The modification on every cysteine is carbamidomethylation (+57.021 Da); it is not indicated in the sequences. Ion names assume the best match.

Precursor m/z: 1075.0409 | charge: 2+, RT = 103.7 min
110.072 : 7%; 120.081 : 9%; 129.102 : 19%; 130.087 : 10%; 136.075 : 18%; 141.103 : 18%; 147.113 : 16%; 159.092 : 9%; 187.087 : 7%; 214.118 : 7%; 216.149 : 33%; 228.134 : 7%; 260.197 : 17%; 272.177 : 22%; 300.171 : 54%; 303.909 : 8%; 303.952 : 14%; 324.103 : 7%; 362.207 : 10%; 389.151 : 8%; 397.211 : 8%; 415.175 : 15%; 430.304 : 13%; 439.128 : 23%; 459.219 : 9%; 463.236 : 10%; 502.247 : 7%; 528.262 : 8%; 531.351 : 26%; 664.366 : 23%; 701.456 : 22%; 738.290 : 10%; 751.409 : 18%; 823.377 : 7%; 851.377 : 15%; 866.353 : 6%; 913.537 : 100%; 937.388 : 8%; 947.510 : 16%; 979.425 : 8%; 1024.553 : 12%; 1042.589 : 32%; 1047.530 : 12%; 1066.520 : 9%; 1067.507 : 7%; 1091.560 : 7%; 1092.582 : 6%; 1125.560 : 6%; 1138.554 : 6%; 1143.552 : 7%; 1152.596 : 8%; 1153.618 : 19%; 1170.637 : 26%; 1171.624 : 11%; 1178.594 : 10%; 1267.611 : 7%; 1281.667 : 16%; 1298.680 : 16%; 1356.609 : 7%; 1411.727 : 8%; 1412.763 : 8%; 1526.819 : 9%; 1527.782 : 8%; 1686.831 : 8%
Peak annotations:
* 129.10 = y1-H2O
* 130.09 = y1-NH3
* 136.08 = Y immonium
* 147.11 = y1
* 159.09 = W immonium
* 260.20 = y2
* 272.18 = a2
* 300.17 = b2
* 324.10 = int(YC)
* 389.15 = int(CDL)
* 430.30 = y4
* 439.13 = int(YCD)
* 463.24 = b3
* 531.35 = y5
* 701.46 = y7
* 738.29 = b5
* 823.38 = a6
* 851.38 = b6
* 913.54 = y9
* 979.43 = b7
* 1042.59 = y10
* 1066.52 = precursor-NH3^2+
* 1153.62 = y11-NH3
* 1170.64 = y11
* 1281.67 = y12-NH3
* 1298.68 = y12
* 1526.82 = y14
* 1686.83 = y15
Possible identities:
  LWYCDLQQEPN(+0.98)GITGILK: firm, 98%
Calculated monoisotopic mass: 2148.0561 Da
Error: +5.2 ppm
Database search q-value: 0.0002
From protein: Prolyl endopeptidase (Prep, Q9QUR6)
Protein positions: 261-278
Protein's organism: Mus musculus

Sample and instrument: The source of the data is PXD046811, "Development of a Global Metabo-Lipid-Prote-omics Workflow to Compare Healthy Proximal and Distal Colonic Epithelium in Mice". The sample under study is from Mus musculus. Recorded for this sample: genotype: wild type; health: healthy. Proteins were cut into peptides with trypsin. Mass spectrometer: Q Exactive HF-X. Fragmentation method: HCD.